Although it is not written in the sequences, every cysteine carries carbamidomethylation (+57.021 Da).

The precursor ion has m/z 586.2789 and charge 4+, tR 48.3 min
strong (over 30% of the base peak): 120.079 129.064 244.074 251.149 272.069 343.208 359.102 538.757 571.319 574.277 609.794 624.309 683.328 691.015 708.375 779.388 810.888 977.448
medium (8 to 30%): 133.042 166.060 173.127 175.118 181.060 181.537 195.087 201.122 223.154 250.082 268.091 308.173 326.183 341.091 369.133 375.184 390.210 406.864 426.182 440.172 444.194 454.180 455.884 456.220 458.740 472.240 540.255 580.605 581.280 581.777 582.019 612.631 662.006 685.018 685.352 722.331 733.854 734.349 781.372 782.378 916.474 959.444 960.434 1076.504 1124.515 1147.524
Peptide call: (pyro)-QCSILHGPTFAACHAHVEPAR - 99%
Formula: C101H152N32O29S2
Calculated monoisotopic mass: 2341.0844 Da
Mass error: +0.9 ppm
Intensity explained: 80%
Bond coverage: 16 of 20
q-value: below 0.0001
Species: Homo sapiens
Measured neutral mass: 2341.086 Da
Order taken from the database: Q1-C2, L5-H6, V17-E18, P19-A20
Annotated peaks: immonium F 120.079 | immonium C(cam) 133.042 | internal-SI-CO 173.127 | y(1) 175.118 | internal-HG 195.087 | internal-SI 201.122 | internal-LH-CO 223.154 | a(2) 244.074 | internal-LH 251.149 | b(2) 272.069 | internal-LHG 308.173 | y(3)-NH3 326.183 | b(3)-H2O 341.091 | y(3) 343.208 | b(3) 359.102 | internal-ACH 369.133 | y(7)++ 390.210 | y(11)+++ 406.864 | internal-AACH 440.172 | b(4)-H2O 454.180 | y(12)+++ 455.884 | y(12)+++ isotope 456.220 | y(8)++ 458.740 | y(9)++ 538.757 | y(5) 571.319 | y(10)++ 574.277 | prec-H2O++++ 581.777 | prec-NH3++++ 582.019 | y(11)++ 609.794 | y(17)+++ 624.309 | y(18)+++ 662.006 | y(12)++ 683.328 | y(19)+++ 691.015 | y(6) 708.375 | b(6) 722.331 | y(13)++ 733.854 | y(13)++ isotope 734.349 | prec+++ 781.372 | y(14)++ 782.378 | y(15)++ 810.888 | y(8) 916.474 | b(9)-H2O 959.444 | b(9)-NH3 960.434 | b(9) 977.448 | y(9) 1076.504 | b(10) 1124.515

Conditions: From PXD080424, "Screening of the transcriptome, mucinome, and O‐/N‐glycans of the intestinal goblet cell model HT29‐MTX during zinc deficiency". Source species: Homo sapiens. The proteins underwent trypsin digestion. Acquisition details: instrument Orbitrap Eclipse, fragmentation HCD.